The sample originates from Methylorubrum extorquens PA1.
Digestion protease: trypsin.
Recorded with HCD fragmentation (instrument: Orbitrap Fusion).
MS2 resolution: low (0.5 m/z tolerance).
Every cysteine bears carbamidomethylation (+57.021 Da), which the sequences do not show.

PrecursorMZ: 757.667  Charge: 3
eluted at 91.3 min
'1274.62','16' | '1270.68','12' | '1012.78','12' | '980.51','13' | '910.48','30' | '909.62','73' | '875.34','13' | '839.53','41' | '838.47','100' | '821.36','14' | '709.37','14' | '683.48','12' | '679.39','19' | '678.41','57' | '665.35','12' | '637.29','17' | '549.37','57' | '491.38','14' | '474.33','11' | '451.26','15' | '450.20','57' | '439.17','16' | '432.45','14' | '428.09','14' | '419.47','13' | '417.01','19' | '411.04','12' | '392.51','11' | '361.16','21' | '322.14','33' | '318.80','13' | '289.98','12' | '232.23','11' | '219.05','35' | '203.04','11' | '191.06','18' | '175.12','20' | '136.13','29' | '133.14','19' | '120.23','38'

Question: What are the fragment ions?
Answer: 120.23 -> imm F, 136.13 -> imm Y, 175.12 -> y1, 191.06 -> a2, 219.05 -> b2, 322.14 -> y2, 439.17 -> b4, 450.20 -> y3, 451.26 -> y3 M+1, 549.37 -> y4, 637.29 -> b12-H2O++, 665.35 -> b6-H2O, 678.41 -> y5, 679.39 -> y5 M+1, 683.48 -> b6, 821.36 -> y6-NH3, 838.47 -> y6, 839.53 -> y6 M+1, 909.62 -> y7, 910.48 -> y7 M+1, 980.51 -> y8

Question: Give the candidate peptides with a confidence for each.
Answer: AFYGPFGDFSDSAACEVQFR, probability 99%

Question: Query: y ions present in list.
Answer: y1, y2, y3, y4, y5, y6, y7 and y8.